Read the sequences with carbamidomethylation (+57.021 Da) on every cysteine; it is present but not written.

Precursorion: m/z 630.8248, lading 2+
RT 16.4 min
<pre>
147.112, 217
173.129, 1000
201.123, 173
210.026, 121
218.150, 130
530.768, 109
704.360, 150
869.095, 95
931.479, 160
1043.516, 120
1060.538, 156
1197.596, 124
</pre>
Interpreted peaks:
147.112	y1+ +K
218.150	y2+ +A
704.360	y6+
931.479	y8+ +NL
1060.538	y9+ +E
530.768	y9++
201.123	b2+ +SI
1043.516	b9+
173.129	a2+
Sequence: SIENLNKEDAK (very high)
Modified residues: none
Calculated monoisotopic mass: 1259.6357 Da
Bonds covered: 5 of 10
Observed mass: 1259.635 Da
Order not fixed by the main ion series: S1-I2, N4-L5, N6-D9

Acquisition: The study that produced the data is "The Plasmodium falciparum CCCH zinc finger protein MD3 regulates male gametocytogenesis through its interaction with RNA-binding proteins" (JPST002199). Experimental condition: organism: Plasmodium falciparum. Peptides were generated by digestion with trypsin. Fragmentation = HCD.